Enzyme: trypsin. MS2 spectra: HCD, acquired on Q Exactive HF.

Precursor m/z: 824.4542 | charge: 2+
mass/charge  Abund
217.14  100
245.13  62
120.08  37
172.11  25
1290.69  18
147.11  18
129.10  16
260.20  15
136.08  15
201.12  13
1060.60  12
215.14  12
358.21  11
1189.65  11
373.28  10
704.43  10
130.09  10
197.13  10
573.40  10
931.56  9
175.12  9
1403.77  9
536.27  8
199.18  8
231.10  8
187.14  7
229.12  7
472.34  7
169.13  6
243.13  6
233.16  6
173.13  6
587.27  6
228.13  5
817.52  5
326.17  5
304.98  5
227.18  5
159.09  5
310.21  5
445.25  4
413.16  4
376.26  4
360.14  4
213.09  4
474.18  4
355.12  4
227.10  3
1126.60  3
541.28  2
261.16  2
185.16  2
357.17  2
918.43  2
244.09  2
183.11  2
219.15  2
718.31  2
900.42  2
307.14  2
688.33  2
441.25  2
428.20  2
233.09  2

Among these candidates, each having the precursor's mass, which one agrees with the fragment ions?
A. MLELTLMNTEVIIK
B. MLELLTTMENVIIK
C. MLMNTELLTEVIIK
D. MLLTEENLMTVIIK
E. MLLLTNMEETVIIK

(D)
Count of matched b and y ions: 7 for A, 6 for B, 6 for C, 14 for D and 9 for E.

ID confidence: very strong, 99%
Peak labels: y1-18 129.10, y1-17 130.09, y1 147.11, int TV-28 173.13, int TV-18 183.11, int LT-28 187.14, int LT-18 197.13, int LL-28 199.18, int TV 201.12, int TE-18 213.09, int LT 215.14, a2 217.14, int LL 227.18, int NL 228.13, int TE 231.10, int MT 233.09, int EN 244.09, b2 245.13, y2 260.20, int ENL 357.17, b3 358.21, y3 373.28, b4-18 441.25, int LMTV 445.25, y4 472.34, int TEEN 474.18, y5 573.40, y6 704.43, y7 817.52, y8 931.56, y9 1060.60, y10 1189.65, y11 1290.69, y12 1403.77